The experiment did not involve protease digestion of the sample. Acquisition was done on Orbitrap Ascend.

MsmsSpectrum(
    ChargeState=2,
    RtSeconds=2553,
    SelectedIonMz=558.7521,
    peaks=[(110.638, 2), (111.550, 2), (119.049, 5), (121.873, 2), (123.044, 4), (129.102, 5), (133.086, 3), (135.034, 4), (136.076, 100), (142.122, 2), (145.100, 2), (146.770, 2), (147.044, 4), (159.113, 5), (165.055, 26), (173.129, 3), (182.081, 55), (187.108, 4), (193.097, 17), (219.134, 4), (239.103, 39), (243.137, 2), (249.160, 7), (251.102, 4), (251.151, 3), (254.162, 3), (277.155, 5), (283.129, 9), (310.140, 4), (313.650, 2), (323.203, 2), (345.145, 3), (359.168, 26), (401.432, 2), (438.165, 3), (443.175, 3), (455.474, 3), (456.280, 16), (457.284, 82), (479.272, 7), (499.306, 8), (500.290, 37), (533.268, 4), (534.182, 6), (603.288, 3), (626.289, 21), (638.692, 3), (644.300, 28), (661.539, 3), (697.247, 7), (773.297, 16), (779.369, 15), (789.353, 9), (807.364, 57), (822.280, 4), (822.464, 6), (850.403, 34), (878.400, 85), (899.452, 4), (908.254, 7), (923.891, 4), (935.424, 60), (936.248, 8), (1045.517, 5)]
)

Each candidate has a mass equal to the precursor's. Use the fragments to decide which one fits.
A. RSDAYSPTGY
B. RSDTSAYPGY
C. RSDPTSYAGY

RSDPTSYAGY, listed as C. For the b and y ions, the match counts are 5 for A, 5 for B and 8 for C.

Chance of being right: 99%
Labelled peaks:
mz,ion
182.081,y1 +Y
239.103,y2 +G
310.140,y3 +A
359.168,b3 +RSD
644.300,b6 +PTS
807.364,b7 +Y
878.400,b8 +A
935.424,b9 +G
626.289,b6-H2O
313.650,b6-H2O²⁺
789.353,b7-H2O
779.369,a7
850.403,a8
251.102,internal SY
136.076,immonium Y